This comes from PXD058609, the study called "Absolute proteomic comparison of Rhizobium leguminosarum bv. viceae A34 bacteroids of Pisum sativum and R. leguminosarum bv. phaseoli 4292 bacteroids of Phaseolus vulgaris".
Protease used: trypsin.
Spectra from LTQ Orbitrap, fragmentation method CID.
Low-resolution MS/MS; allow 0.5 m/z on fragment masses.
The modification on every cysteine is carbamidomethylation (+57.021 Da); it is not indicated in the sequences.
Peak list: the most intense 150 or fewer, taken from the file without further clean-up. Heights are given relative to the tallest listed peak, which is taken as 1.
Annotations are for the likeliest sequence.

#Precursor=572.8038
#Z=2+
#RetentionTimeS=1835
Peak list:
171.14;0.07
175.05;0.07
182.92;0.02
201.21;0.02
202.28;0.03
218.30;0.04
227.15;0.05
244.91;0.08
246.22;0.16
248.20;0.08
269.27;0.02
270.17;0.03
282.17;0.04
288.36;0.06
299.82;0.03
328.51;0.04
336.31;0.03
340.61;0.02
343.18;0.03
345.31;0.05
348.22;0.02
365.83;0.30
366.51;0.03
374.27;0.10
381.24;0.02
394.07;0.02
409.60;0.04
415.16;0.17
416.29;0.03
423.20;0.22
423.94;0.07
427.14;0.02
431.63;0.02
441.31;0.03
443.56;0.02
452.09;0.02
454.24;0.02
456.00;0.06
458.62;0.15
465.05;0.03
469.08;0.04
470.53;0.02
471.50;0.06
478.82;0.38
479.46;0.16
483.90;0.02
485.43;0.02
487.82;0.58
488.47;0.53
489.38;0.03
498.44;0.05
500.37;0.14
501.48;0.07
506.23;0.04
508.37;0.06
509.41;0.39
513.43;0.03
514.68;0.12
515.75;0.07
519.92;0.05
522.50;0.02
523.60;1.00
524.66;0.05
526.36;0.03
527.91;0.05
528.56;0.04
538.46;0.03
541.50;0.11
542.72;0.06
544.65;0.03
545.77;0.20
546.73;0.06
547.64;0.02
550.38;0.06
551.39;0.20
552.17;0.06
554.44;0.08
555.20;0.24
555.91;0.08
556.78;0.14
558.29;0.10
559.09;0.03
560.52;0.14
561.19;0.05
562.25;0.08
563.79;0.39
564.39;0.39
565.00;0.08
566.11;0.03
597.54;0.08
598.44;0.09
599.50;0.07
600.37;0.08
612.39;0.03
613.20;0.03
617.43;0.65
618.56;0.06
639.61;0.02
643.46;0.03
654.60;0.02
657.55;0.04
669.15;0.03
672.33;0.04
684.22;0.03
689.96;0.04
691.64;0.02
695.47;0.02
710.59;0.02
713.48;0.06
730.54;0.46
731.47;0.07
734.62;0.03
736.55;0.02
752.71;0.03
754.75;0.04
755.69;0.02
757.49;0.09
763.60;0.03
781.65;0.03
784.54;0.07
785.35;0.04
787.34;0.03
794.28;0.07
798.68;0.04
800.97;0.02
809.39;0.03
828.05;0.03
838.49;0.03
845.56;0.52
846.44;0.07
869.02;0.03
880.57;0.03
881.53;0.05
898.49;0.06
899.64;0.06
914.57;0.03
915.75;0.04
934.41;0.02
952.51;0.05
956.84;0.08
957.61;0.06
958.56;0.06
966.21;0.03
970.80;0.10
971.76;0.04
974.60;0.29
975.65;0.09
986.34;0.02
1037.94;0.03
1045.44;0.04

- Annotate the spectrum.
  y2+ +AR (246.22), y3+ +K (374.27), y4+ +N (488.47), y5+ +E (617.43), y6+ +I (730.54), y6++ (365.83), y7+ +D (845.56), y8+ +E (974.60), y8++ (487.82), y9++ +A (523.60), b2+ +VA (171.14), b4+ +ED (415.16), y5-NH3+ (600.37), y6-NH3+ (713.48), b8-H2O+ (881.53), b9-H2O+ (952.51), a5+ (500.37), precursor-H2O++ (563.79), b4+ isotope (416.29), y4+ isotope (489.38), y5+ isotope (618.56), y6+ isotope (731.47), y7+ isotope (846.44), y8+ isotope (975.65)

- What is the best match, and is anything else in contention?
  VAEDIENKAR
Posterior probability: 99%